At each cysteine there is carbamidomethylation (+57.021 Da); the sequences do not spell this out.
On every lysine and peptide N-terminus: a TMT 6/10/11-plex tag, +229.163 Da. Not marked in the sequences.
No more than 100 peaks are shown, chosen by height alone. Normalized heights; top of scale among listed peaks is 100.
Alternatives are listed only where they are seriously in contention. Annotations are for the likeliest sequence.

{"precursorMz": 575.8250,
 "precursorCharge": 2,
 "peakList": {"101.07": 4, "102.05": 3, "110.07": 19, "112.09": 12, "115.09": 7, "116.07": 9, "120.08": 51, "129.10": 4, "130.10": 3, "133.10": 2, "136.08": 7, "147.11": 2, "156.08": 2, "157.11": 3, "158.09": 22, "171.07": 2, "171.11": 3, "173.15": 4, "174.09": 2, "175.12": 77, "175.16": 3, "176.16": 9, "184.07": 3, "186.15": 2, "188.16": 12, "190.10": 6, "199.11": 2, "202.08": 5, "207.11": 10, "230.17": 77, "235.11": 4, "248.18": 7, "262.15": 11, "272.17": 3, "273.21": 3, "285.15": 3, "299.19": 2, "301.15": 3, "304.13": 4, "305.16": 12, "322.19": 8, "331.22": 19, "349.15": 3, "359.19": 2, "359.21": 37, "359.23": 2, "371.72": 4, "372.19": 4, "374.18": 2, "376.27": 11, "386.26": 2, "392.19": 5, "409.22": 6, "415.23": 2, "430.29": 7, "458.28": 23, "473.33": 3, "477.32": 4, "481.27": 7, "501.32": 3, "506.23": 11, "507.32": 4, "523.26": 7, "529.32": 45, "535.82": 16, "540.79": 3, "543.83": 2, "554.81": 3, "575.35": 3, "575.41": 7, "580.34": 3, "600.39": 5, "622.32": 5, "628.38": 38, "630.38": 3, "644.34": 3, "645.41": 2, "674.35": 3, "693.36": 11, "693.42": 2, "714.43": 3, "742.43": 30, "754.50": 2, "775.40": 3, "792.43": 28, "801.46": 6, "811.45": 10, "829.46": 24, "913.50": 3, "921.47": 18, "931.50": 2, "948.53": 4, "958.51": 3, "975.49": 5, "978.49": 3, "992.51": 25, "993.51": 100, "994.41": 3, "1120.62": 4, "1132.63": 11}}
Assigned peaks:
mz,ion
102.05,immonium E
112.09,immonium R-NH3
120.08,immonium F
157.11,y1-H2O+
158.09,y1-NH3+
171.11,VA internal
174.09,NS-CO internal
175.12,y1+
184.07,NS-H2O internal
202.08,NS internal
207.11,SF-CO internal
230.17,intact tag
235.11,SF internal
285.15,AVN internal
301.15,VNS internal
305.16,y2-NH3+
322.19,y2+
331.22,a1+
349.15,NSF internal
359.21,b1+
372.19,AVNS internal
392.19,y3-NH3+
409.22,y3+
430.29,a2+
458.28,b2+
501.32,a3+
506.23,y4-NH3+
523.26,y4+
529.32,b3+
600.39,a4+
622.32,y5+
628.38,b4+
693.36,y6+
714.43,a5+
742.43,b5+
775.40,y7-NH3+
792.43,y7+
801.46,a6+
811.45,b6-H2O+
829.46,b6+
958.51,b7-H2O+
Likeliest peptide: EVAVNSFR, 99%
Formula: C48[13C]4H84N13[15N]O15 | Precursor error: +0.8 ppm | Share of listed intensity explained: 61% | Backbone bonds with an ion: 7 of 7 | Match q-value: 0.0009 | Protein: Macrophage mannose receptor 1-like (NEMVEDRAFT_v1g238062, A7RGE1) | Residues: 2379-2386 | Taxon: Nematostella vectensis | Stretches of unproven order: none

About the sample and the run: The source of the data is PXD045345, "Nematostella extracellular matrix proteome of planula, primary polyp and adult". Source species: Nematostella vectensis. Recorded for this sample: material: decellularized mesoglea (extracellular matrix). The digest was prepared with trypsin. Instrument used: Q Exactive.